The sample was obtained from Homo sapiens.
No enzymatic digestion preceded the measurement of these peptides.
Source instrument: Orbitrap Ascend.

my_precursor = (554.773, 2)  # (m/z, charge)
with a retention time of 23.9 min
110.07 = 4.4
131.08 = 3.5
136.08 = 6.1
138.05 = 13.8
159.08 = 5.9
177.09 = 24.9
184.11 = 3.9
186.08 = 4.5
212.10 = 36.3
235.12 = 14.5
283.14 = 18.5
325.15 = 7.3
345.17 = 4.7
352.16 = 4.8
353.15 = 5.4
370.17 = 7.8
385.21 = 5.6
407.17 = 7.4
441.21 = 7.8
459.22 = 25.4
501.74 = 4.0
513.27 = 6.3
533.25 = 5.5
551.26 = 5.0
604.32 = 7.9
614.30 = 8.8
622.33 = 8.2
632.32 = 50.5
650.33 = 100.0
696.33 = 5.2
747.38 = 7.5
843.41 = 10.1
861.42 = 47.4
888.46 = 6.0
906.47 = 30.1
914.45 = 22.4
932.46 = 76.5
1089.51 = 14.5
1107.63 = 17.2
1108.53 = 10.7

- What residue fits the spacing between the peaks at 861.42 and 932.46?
  With a residue mass of 71.04, alanine (A) matches the gap of 71.04.

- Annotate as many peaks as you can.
  650.33 (b_6), 932.46 (b_9), 632.32 (b_6-18), 861.42 (b_8), 212.10 (internal-PN), 459.22 (y_5), 177.09 (y_2), 914.45 (b_9-18), 283.14 (internal-PNA), 235.12 (b_2), 1108.53 (p), 843.41 (b_8-18), 622.33 (a_6), 370.17 (internal-PNAS), 441.21 (y_5-18), 747.38 (b_7), 513.27 (internal-PQTSV), 159.08 (y_2-18), 385.21 (internal-TSVP), 533.25 (b_5-18), 551.26 (b_5), 345.17 (b_3-18), 110.07 (immonium H), 501.74 (b_10-17^2), 184.11 (internal-PN-28)

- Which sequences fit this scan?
  HPQTSVPNASA (very strong, 99%)

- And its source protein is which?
  CREB-regulated transcription coactivator 3 (CRTC3, Q6UUV7), residues 349 to 359.

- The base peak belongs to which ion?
  It is b_6 at m/z 650.33: the first 6 residues (HPQTSV), charge 1+.

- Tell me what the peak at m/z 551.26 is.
  The ion b_5 accounts for m/z 551.26: the first 5 residues (HPQTS), charge 1+.